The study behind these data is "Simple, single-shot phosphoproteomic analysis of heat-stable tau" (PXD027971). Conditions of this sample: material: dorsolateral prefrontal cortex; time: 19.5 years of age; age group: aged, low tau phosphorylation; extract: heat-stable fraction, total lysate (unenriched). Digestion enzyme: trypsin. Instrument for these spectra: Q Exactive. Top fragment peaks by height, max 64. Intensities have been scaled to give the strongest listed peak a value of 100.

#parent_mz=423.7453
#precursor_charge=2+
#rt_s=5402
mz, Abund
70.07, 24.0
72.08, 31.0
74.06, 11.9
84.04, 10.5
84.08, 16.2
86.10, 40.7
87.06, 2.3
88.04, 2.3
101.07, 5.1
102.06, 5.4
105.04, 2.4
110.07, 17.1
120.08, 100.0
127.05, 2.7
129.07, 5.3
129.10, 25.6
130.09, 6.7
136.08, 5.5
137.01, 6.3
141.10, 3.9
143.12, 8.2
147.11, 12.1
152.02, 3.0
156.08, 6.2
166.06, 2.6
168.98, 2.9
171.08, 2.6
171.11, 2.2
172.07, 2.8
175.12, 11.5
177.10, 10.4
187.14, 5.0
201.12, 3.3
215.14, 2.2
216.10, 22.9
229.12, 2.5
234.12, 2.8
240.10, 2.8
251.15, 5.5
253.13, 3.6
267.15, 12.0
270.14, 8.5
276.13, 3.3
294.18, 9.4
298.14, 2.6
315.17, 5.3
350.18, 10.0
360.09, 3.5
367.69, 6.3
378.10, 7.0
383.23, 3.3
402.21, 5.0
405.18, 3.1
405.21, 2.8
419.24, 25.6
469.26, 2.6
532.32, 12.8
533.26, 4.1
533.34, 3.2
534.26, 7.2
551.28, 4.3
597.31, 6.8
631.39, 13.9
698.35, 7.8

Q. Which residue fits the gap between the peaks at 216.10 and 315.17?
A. The gap comes to 99.07. The residue that fits is valine (V), residue mass 99.07.

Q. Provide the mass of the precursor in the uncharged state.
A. With 1.00728 as the proton mass, (m/z − 1.00728) × 2 = 845.476 Da.

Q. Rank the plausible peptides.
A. TNVLPFR
Confidence: fairly high
Next best: -

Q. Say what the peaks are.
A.
175.12  y1
419.24  y3
532.32  y4
631.39  y5
216.10  b2
315.17  b3
402.21  y3-NH3
298.14  b3-NH3
74.06  a1
70.07  imm P
72.08  imm V
86.10  imm L/I
87.06  imm N
120.08  imm F

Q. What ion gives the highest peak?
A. The ion imm F gives the peak at m/z 120.08; it corresponds to the immonium ion of phenylalanine.

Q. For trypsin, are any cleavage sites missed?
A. There are none.

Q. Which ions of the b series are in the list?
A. b2 and b3.